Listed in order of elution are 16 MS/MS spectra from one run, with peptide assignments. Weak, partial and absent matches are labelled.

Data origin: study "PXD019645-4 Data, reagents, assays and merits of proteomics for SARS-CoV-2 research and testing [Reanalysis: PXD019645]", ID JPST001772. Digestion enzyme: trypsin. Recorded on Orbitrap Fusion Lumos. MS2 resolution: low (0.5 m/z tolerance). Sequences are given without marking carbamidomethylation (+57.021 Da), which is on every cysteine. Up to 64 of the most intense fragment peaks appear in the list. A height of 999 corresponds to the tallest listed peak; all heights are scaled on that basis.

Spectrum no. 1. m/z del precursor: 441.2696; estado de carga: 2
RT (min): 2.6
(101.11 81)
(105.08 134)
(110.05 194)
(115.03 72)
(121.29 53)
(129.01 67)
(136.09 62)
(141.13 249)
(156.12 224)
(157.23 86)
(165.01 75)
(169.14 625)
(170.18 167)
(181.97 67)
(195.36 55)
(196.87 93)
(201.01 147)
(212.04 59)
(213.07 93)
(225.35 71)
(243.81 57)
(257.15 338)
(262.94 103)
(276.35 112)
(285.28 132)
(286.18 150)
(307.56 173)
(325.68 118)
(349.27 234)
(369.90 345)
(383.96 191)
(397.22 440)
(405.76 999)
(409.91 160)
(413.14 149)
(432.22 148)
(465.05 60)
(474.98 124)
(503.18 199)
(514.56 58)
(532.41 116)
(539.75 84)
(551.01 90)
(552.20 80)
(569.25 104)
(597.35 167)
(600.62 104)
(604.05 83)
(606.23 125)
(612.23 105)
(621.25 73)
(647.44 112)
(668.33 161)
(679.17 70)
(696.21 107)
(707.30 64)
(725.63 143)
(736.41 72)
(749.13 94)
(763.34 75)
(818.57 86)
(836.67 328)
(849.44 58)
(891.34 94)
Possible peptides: not identified

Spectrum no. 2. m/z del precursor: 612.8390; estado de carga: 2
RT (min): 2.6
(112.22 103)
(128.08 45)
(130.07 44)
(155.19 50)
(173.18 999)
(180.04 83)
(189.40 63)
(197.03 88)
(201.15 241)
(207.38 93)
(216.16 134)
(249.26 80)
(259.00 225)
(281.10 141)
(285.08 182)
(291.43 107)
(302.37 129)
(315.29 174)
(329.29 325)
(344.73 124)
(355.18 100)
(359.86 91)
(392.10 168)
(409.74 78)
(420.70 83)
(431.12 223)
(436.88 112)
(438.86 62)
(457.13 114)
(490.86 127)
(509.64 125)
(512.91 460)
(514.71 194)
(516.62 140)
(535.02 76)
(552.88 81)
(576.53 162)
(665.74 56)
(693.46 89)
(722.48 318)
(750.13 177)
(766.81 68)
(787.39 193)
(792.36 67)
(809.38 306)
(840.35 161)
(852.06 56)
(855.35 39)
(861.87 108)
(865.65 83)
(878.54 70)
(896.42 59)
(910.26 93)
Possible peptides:
  SIGGTSGPHVGKK (80%)
Peak annotations:
130.07 y(1)-NH3
173.18 a(2)
201.15 b(2)
315.29 b(4)
431.12 y(4)
512.91 y(11)^2
722.48 y(7)
792.36 y(8)-NH3
809.38 y(8)

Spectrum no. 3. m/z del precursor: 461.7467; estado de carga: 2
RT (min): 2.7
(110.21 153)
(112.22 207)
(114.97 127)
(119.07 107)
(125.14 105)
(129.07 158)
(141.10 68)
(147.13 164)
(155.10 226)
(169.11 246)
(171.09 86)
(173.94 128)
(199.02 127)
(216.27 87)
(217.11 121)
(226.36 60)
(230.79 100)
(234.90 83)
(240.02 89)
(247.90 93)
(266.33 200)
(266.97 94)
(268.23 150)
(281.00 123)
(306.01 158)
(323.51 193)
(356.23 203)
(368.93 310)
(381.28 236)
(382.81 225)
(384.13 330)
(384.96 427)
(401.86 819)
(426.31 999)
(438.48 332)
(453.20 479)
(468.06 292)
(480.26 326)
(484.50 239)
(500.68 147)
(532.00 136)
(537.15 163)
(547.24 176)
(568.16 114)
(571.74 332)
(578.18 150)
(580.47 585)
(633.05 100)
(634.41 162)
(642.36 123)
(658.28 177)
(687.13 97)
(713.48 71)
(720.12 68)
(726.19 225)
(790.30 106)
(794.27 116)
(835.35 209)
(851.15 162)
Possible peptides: none found

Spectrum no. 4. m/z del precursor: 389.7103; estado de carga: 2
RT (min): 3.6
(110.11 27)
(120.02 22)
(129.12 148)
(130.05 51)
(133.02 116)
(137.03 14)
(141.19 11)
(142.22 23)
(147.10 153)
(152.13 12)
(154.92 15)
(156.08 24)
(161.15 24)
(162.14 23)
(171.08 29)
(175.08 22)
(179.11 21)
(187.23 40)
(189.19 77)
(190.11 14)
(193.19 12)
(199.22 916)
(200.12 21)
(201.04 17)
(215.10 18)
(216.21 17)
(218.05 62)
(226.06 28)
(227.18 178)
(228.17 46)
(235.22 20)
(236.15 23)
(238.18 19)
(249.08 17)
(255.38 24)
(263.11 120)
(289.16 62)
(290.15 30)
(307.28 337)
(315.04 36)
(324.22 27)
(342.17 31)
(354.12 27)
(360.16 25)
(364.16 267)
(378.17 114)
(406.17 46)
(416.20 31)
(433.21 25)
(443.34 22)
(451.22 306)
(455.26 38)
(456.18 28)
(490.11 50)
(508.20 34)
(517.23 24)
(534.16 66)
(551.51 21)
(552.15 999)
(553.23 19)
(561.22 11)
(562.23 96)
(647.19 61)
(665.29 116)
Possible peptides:
  LITSGCK (95%)
Peak annotations:
129.12 y(1)-H2O
147.10 y(1)
199.22 a(2)
227.18 b(2)
289.16 y(2)-H2O
307.28 y(2)
364.16 y(3)
433.21 y(4)-H2O
451.22 y(4)
534.16 y(5)-H2O
552.15 y(5)
553.23 y(5)+i
665.29 y(6)

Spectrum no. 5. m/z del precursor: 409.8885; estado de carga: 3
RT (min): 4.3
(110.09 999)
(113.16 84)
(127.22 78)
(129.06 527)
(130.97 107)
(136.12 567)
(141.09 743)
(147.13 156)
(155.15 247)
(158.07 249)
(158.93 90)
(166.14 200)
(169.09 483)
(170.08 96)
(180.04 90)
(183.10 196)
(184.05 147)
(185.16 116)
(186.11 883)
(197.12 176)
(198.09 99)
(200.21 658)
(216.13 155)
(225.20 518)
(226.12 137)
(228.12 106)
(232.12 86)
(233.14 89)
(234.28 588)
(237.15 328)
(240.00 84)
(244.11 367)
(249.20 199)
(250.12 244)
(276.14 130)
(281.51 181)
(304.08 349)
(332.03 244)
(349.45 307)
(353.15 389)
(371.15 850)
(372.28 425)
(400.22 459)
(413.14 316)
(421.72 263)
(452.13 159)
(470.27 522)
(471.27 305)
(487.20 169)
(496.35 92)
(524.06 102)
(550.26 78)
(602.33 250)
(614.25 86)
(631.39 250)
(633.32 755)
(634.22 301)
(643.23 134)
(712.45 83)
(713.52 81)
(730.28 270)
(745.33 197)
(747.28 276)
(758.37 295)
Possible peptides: not identified

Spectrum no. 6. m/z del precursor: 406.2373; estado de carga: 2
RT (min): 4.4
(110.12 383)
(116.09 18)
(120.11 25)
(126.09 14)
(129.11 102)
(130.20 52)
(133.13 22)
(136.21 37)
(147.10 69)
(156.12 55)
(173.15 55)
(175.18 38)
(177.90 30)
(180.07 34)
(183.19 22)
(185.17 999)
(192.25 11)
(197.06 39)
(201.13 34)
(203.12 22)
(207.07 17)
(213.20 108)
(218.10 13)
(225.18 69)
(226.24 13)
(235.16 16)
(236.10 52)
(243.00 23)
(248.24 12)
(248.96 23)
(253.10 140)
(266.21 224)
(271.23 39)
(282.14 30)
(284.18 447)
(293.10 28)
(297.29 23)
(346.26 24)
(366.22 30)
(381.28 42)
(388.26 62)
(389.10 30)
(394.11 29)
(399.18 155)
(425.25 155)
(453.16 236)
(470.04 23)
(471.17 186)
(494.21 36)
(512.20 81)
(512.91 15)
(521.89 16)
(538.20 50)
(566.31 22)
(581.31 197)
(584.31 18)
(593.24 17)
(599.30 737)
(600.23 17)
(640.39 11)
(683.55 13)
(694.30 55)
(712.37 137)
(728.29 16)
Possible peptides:
  VISLDHK (50%)
  VLSLDHK (50%)
Mass alone cannot separate the I and L versions.
Peak annotations, assuming the first:
110.12 imm H
129.11 y(1)-H2O
147.10 y(1)
185.17 a(2)
213.20 b(2)
266.21 y(2)-H2O
282.14 b(3)-H2O
284.18 y(2)
399.18 y(3)
494.21 y(4)-H2O
512.20 y(4)
581.31 y(5)-H2O
599.30 y(5)
600.23 y(5)+i
694.30 y(6)-H2O
712.37 y(6)

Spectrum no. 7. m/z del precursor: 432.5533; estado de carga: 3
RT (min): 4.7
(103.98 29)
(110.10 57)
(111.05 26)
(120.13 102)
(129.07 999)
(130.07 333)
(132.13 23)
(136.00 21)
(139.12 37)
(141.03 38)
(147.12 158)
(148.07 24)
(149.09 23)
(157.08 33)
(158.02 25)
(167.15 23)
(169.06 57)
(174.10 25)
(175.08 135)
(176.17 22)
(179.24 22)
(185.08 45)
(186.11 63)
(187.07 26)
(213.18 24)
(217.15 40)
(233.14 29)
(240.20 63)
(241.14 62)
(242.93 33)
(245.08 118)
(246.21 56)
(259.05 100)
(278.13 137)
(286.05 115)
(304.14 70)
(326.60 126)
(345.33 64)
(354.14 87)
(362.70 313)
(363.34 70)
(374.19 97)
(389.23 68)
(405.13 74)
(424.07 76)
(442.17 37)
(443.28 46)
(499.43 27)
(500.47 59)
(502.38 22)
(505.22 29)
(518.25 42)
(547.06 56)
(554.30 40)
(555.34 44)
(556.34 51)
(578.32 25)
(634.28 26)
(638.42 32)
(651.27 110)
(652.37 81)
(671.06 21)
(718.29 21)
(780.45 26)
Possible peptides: not identified

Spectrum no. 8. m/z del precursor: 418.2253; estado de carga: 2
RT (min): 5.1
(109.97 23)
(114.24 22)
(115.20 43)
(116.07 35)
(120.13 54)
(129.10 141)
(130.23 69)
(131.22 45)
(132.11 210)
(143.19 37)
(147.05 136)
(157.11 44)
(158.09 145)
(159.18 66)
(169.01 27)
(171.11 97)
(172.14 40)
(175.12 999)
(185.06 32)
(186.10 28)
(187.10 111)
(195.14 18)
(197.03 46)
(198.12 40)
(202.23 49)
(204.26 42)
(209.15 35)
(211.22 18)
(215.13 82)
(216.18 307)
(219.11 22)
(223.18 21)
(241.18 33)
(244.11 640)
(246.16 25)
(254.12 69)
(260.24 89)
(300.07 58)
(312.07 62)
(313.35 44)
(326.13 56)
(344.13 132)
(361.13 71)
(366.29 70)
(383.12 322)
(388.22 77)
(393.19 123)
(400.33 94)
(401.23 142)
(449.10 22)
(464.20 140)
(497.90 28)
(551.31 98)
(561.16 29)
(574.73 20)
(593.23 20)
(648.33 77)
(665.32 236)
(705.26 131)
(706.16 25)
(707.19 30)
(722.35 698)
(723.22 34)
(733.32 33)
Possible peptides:
  IGNSAFAR (99%)
Peak annotations:
120.13 imm F
143.19 a(2)
157.11 y(1)-H2O
158.09 y(1)-NH3
171.11 b(2)
175.12 y(1)
246.16 y(2)
393.19 y(3)
464.20 y(4)
551.31 y(5)
648.33 y(6)-NH3
665.32 y(6)
705.26 y(7)-NH3
706.16 y(7)-NH3+i
722.35 y(7)
723.22 y(7)+i

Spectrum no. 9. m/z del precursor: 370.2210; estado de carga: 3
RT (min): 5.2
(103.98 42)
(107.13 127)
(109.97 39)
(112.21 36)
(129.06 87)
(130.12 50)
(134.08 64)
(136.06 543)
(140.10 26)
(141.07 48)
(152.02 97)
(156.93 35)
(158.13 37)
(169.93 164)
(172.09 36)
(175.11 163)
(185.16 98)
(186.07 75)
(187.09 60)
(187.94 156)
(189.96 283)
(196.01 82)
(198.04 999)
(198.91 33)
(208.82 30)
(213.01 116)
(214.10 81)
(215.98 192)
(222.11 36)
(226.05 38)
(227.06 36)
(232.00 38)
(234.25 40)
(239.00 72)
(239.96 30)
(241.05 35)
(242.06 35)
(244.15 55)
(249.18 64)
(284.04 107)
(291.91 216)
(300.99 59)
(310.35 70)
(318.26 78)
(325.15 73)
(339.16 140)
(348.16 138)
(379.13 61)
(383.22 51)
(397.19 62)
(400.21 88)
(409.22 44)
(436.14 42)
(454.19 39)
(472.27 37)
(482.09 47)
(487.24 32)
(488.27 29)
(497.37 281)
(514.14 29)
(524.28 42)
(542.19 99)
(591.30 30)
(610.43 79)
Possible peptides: not identified

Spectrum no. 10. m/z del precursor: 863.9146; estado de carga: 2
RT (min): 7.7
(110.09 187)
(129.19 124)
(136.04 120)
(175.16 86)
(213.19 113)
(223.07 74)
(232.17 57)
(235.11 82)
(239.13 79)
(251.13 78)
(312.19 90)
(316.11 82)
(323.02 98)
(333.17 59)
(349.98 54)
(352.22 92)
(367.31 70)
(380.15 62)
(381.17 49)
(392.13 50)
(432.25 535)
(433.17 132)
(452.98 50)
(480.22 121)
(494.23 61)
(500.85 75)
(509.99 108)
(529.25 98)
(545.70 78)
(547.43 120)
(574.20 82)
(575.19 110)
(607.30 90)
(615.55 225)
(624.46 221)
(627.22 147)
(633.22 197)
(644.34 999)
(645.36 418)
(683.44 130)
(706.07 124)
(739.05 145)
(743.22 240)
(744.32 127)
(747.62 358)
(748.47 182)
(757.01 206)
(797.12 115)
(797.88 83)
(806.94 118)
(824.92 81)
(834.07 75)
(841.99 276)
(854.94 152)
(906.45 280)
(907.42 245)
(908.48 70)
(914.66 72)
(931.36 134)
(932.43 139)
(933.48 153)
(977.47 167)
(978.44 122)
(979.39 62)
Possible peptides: none found

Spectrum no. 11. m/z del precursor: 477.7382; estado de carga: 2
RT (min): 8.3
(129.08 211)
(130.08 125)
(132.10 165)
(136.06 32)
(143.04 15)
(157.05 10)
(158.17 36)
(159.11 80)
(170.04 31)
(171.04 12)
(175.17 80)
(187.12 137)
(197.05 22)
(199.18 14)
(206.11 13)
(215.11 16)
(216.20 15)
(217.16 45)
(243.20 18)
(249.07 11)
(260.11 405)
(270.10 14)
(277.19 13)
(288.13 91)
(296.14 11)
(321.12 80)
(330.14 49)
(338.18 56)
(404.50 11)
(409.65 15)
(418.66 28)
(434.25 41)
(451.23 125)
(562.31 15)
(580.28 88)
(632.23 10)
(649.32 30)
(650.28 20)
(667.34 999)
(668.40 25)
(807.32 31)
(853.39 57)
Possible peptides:
  TWSELYR (98%)
Peak annotations:
136.06 imm Y
158.17 y(1)-NH3
159.11 imm W
175.17 y(1)
260.11 a(2)
288.13 b(2)
321.12 y(2)-NH3
338.18 y(2)
434.25 y(3)-NH3
451.23 y(3)
580.28 y(4)
649.32 y(5)-H2O
667.34 y(5)
668.40 y(5)+i
853.39 y(6)

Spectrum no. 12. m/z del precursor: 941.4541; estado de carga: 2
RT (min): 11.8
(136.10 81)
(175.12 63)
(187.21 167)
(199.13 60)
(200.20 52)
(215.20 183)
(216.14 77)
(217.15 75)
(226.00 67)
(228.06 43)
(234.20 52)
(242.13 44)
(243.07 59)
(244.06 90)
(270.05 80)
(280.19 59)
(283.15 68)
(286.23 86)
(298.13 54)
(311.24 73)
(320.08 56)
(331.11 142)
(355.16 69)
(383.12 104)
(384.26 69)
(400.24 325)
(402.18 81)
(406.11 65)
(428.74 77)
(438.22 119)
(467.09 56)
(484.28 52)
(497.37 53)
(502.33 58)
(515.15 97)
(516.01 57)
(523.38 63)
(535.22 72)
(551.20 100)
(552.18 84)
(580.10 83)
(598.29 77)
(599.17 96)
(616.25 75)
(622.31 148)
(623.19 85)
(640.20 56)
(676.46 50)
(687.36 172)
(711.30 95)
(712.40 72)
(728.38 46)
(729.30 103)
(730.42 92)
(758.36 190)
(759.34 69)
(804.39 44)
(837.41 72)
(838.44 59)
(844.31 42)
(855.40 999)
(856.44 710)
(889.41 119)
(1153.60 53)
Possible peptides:
  SSYELQLTASDMGVPQR (90%)
Peak annotations:
136.10 imm Y
286.23 y(2)-NH3
320.08 b(3)-H2O
383.12 y(3)-NH3
400.24 y(3)
467.09 b(4)
580.10 b(5)
687.36 y(6)
804.39 b(7)-NH3
889.41 y(8)

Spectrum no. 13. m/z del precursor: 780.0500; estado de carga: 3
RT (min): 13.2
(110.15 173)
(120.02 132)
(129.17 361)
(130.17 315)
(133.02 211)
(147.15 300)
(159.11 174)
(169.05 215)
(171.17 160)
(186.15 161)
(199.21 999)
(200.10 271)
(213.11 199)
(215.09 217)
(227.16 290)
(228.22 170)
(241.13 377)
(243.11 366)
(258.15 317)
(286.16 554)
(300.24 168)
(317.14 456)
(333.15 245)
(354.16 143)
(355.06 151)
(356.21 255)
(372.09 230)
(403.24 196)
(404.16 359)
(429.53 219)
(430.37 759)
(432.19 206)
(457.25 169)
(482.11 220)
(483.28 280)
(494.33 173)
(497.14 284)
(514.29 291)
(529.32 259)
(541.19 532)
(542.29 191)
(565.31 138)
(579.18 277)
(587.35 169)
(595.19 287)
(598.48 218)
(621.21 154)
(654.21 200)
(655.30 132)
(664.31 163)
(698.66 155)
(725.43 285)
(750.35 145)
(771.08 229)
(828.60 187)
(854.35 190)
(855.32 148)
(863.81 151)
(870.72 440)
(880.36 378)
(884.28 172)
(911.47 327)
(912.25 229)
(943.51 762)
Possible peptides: unassigned

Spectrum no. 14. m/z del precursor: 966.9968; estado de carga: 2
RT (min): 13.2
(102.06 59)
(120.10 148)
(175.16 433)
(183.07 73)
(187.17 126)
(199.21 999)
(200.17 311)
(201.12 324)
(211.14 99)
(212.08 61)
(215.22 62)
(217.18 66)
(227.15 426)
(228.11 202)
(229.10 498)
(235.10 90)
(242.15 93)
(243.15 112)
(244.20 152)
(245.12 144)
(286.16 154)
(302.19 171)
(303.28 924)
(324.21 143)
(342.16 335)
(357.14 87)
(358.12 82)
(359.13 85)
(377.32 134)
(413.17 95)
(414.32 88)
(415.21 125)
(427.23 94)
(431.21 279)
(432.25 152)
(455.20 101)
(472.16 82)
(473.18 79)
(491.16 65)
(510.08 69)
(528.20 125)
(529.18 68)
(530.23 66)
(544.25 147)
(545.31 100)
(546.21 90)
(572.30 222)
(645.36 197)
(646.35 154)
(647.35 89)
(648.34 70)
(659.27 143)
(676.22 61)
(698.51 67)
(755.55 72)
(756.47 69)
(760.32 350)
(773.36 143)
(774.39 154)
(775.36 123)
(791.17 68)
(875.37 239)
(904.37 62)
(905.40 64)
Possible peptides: no peptide assigned

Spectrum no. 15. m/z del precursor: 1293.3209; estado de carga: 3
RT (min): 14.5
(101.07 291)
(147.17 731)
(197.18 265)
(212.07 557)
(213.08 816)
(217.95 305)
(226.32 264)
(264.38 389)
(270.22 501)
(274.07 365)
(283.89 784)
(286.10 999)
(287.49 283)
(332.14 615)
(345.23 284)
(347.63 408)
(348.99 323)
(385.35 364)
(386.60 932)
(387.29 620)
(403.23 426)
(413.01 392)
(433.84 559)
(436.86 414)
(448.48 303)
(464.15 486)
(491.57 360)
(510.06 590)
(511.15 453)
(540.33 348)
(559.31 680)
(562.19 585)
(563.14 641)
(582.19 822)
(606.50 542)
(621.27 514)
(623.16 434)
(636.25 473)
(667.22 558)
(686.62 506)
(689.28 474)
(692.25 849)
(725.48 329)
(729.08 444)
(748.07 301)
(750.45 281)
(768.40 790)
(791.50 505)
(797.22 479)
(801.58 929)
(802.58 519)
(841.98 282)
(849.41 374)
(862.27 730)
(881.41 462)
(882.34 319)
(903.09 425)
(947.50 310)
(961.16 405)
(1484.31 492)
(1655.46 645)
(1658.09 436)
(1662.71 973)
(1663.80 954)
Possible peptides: none found

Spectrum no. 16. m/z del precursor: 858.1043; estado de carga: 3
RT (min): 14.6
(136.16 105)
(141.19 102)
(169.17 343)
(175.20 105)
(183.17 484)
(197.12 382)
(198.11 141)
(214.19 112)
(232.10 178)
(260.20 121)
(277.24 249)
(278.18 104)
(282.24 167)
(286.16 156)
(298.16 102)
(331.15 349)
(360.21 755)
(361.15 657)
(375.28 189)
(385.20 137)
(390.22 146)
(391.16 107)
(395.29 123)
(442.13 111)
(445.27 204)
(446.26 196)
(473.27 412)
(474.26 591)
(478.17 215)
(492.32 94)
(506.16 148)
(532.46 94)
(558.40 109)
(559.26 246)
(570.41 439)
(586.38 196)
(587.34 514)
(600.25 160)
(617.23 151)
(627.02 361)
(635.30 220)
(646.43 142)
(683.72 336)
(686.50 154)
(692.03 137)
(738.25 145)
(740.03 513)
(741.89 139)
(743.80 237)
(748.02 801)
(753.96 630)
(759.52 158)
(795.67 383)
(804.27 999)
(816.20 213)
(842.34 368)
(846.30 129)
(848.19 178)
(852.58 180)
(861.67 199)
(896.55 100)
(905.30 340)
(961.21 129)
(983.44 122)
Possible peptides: not identified